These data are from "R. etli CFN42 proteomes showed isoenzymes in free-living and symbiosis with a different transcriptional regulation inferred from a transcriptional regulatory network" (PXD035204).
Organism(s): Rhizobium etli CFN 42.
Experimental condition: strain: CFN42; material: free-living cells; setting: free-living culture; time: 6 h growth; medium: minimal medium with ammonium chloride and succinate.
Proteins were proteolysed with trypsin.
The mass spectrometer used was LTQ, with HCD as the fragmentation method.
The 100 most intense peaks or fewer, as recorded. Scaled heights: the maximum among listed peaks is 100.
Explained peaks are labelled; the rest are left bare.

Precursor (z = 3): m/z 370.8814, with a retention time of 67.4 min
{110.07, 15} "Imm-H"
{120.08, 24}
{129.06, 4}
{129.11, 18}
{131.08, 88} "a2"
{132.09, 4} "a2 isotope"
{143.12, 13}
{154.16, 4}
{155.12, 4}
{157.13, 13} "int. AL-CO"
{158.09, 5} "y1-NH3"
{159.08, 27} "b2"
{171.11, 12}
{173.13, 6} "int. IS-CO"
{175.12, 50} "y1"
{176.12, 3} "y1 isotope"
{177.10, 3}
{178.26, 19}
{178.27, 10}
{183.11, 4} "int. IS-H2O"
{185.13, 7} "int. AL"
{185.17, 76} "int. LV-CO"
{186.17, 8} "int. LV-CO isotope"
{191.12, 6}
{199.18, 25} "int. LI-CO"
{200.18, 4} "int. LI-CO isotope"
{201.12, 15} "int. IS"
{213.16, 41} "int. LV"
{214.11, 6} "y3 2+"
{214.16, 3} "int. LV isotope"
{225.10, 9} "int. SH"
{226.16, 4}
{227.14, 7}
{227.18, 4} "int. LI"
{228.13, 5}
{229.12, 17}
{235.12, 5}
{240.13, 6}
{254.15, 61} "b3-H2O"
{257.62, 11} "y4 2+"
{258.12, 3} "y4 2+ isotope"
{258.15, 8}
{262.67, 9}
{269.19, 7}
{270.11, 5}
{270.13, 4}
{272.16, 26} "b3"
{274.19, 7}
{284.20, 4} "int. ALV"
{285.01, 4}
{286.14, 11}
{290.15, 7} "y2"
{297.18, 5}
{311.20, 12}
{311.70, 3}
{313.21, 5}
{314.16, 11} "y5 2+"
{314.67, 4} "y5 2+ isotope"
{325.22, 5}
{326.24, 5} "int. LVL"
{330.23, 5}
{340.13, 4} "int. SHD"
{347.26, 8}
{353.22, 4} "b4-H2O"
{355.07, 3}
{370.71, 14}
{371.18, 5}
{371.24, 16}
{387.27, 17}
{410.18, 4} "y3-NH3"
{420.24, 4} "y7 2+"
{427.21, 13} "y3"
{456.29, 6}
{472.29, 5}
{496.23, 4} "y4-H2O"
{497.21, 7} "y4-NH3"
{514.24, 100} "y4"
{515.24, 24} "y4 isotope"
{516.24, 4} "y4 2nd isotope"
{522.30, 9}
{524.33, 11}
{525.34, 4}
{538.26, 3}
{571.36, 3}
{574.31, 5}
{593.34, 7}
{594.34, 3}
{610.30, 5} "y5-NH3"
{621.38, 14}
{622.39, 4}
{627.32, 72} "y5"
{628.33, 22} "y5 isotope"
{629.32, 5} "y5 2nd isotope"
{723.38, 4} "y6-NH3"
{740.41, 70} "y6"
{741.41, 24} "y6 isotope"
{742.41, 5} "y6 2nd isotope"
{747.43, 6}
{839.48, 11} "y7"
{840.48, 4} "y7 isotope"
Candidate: SALVLISHDR (very high, 99%)
PTMs: none; Formula: C48H83N15O15; Backbone bonds with an ion: 8 of 9; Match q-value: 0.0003; Protein match: ABC transporter, ATP-binding protein (RHE_CH04031, Q2K311); Measured neutral mass: 1109.622 Da; Order not shown by the fragments: S1-A2